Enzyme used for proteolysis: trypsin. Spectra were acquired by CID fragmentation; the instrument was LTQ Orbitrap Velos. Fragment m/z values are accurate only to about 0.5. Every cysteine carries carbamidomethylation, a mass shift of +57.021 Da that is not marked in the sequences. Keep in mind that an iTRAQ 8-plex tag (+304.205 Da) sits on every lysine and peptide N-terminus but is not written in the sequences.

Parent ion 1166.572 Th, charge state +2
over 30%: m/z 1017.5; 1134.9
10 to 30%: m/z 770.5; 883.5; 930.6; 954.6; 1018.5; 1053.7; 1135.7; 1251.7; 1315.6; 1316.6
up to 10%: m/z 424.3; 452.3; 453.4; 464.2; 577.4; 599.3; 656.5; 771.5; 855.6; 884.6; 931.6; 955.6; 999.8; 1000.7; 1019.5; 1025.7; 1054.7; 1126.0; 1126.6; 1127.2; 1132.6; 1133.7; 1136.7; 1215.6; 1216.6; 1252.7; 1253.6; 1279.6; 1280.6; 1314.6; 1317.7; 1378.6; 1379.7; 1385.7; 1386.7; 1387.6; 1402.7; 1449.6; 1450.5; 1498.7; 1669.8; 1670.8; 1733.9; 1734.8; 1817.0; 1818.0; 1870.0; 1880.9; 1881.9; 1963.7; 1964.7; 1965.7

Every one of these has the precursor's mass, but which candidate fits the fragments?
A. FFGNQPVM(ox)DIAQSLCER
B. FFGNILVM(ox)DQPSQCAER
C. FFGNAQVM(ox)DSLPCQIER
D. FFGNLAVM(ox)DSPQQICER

D
A count of matched b and y ions gives 8 for A, 9 for B, 7 for C and 19 for D.

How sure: 99%
Assigned peaks:
* 424.3 = a1
* 452.3 = b1
* 453.4 = b1 isotope
* 464.2 = y3
* 577.4 = y4
* 599.3 = b2
* 656.5 = b3
* 770.5 = b4
* 771.5 = b4 isotope
* 855.6 = a5
* 883.5 = b5
* 884.6 = b5 isotope
* 930.6 = y7
* 931.6 = y7 isotope
* 954.6 = b6
* 955.6 = b6 isotope
* 1017.5 = y8
* 1018.5 = y8 isotope
* 1025.7 = a7
* 1053.7 = b7
* 1054.7 = b7 isotope
* 1132.6 = y9
* 1133.7 = y9 isotope
* 1279.6 = y10
* 1280.6 = y10 isotope
* 1315.6 = b9
* 1316.6 = b9 isotope
* 1378.6 = y11
* 1379.7 = y11 isotope
* 1385.7 = b10-NH3
* 1402.7 = b10
* 1449.6 = y12
* 1450.5 = y12 isotope
* 1733.9 = y15
* 1734.8 = y15 isotope
* 1880.9 = y16